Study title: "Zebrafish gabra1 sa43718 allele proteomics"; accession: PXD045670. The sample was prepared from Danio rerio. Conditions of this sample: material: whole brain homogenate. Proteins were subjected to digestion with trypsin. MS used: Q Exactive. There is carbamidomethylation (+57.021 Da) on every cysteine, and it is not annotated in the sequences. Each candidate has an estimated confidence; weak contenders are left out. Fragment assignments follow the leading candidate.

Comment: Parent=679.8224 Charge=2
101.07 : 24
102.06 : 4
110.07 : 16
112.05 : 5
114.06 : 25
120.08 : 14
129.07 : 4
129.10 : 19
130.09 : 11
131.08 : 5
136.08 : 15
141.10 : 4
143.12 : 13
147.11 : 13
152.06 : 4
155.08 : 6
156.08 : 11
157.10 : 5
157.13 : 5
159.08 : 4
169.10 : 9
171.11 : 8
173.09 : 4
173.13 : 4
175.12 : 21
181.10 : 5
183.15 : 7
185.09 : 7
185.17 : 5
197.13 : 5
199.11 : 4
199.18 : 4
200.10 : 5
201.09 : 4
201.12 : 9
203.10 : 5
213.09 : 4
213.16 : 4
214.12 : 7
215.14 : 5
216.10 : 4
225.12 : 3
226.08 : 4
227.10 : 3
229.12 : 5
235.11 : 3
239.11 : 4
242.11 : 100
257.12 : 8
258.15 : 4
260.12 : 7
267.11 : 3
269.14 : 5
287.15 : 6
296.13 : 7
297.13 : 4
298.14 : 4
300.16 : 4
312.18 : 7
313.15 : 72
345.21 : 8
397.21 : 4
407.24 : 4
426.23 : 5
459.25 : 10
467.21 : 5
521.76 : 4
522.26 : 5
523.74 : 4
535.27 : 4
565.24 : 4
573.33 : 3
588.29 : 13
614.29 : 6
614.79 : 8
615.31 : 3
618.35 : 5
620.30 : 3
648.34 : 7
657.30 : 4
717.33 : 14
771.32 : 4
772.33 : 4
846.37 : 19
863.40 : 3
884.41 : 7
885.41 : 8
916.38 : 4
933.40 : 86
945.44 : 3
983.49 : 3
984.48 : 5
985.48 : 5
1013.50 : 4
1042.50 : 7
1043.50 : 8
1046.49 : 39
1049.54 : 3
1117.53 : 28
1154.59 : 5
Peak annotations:
- 175.12: y1 +R
- 312.18: y2 +H
- 459.25: y3 +F
- 588.29: y4 +E
- 717.33: y5 +E
- 846.37: y6 +E
- 933.40: y7 +S
- 467.21: y7^2
- 1046.49: y8 +L
- 523.74: y8^2
- 1117.53: y9 +A
- 114.06: b1 +[Acetyl]-A
- 242.11: b2 +Q
- 313.15: b3 +A
- 426.23: b4 +L
- 916.38: y7-NH3
- 614.29: y10-H2O^2
- 296.13: b3-NH3
- 214.12: a2
- 173.13: internal LS-CO
- 200.10: internal QA
- 201.12: internal LS
- 101.07: Imm-Q
- 102.06: Imm-E
- 110.07: Imm-H
- 120.08: Imm-F
- 614.79: y10-H2O^2 iso1
Candidate: [Acetyl]-AQALSEEEFHR
Estimated probability: 99%
Also possible: none in contention
PTMs: acetylation on the N-terminus | Theoretical neutral mass: 1357.6262 Da | Mass error: +2.9 ppm | Intensity explained: 58% | Bond coverage: 10 of 10 | Taxon: Danio rerio | Precursor neutral mass: 1357.630 Da | Residues whose order the peaks leave open: none